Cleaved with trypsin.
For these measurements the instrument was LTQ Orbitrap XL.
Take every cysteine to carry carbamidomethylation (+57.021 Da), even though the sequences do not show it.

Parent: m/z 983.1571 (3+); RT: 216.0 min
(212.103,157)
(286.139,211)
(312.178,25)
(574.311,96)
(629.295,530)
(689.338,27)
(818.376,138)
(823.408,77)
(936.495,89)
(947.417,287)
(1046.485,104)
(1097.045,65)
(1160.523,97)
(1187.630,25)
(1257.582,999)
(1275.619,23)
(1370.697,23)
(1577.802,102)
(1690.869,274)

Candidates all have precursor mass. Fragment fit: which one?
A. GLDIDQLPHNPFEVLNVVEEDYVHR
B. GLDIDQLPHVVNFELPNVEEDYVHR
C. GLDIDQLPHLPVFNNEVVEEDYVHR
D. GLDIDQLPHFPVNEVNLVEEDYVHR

Best fit: B

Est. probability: 0.99
Annotation:
- int. PN, 212.103
- b(3), 286.139
- y(2), 312.178
- y(4), 574.311
- y(10)^2, 629.295
- y(5), 689.338
- y(6), 818.376
- y(7), 947.417
- y(8), 1046.485
- y(18)^2, 1097.045
- y(9), 1160.523
- b(11), 1187.630
- y(10), 1257.582
- b(14), 1577.802
- b(15), 1690.869